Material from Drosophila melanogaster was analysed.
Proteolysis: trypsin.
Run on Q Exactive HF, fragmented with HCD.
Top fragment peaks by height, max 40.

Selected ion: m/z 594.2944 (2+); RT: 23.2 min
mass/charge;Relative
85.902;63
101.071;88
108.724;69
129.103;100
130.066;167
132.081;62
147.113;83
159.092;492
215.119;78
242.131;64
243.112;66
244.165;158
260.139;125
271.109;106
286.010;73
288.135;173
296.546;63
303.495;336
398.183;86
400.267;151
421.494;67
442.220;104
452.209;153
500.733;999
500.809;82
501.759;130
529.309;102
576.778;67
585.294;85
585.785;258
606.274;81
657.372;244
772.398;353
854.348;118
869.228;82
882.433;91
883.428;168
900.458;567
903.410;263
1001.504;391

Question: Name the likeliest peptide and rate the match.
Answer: WTQDQERPK, 0.99

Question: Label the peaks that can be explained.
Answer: 147.113 is y1 | 244.165 is y2 | 400.267 is y3 | 529.309 is y4 | 657.372 is y5 | 772.398 is y6 | 900.458 is y7 | 1001.504 is y8 | 288.135 is b2 | 129.103 is y1-H2O | 882.433 is y7-H2O | 883.428 is y7-NH3 | 442.220 is y7-NH3^2 | 398.183 is b3-H2O | 260.139 is a2 | 585.294 is precursor-H2O^2 | 585.785 is precursor-NH3^2 | 101.071 is Imm-Q | 159.092 is Imm-W

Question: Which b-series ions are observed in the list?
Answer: b2.

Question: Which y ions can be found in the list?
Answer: y1, y2, y3, y4, y5, y6, y7 and y8.

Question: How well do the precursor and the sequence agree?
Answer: The theoretical m/z is 594.2938, which gives an error of +1.0 ppm.

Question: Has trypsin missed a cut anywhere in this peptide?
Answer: The peptide contains none.